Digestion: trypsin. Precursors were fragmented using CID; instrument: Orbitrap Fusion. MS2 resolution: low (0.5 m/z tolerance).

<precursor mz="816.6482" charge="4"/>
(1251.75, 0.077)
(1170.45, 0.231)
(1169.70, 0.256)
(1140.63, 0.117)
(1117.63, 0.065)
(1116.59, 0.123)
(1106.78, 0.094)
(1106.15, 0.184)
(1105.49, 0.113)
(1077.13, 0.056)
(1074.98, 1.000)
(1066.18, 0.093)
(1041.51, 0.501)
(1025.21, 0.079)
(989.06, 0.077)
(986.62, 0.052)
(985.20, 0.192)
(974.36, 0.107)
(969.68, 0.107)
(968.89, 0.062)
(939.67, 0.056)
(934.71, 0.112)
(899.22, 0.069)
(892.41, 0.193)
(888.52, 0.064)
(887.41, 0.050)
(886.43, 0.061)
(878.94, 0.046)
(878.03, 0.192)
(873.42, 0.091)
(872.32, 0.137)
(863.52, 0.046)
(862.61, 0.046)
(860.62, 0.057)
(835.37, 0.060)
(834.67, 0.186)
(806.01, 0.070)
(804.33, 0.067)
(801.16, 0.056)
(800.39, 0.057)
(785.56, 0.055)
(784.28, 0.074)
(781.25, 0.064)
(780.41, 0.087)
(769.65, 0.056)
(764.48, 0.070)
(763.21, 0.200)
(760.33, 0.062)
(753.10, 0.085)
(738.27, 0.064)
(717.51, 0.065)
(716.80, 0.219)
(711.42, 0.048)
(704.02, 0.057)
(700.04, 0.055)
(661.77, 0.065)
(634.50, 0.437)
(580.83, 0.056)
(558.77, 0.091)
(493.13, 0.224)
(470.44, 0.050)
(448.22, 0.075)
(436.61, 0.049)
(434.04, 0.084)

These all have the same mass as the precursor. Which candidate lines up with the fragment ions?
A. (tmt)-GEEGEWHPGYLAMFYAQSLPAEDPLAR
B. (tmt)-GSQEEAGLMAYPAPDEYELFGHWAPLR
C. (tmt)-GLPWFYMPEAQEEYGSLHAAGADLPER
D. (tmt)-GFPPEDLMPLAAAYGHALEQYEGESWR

Candidate D. Matched b and y ions by option: 4 for A, 6 for B, 3 for C and 18 for D.

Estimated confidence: 99%
Fragment matches:
m/z 434.04: b(2)+
m/z 448.22: y(3)+
m/z 558.77: b(8)++
m/z 634.50: y(5)+
m/z 716.80: y(19)+++
m/z 753.10: y(12)++
m/z 763.21: y(6)+
m/z 872.32: b(6)+
m/z 873.42: b(6)+ isotope
m/z 969.68: y(17)++
m/z 1041.51: b(18)++
m/z 1074.98: y(19)++
m/z 1105.49: b(19)++
m/z 1116.59: b(8)+
m/z 1117.63: b(8)+ isotope
m/z 1169.70: b(20)++